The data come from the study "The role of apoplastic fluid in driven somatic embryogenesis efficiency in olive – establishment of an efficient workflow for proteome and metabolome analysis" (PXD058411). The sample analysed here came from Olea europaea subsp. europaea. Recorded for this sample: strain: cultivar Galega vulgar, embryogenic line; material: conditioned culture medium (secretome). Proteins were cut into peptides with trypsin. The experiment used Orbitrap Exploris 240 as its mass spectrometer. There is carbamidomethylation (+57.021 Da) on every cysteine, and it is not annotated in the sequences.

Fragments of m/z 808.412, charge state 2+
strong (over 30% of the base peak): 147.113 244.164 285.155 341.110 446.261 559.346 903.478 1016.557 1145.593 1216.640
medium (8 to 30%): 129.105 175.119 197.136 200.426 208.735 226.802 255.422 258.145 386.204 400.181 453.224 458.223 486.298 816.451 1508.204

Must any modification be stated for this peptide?
No.

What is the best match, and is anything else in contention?
LGNDAEISQEIAVEK [99%]

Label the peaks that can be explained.
147.113 (y1); 258.145 (y2-H2O); 285.155 (b3); 400.181 (b4); 446.261 (y4); 458.223 (internal-EISQ); 559.346 (y5); 816.451 (y7); 903.478 (y8); 1016.557 (y9); 1145.593 (y10); 1216.640 (y11)

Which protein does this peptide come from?
Carbohydrate binding domain-containing (OLEA9_A107688, A0A8S0UCM4), residues 92 to 106; it is shared, with other genes numbering 1.

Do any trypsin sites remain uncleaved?
It has none.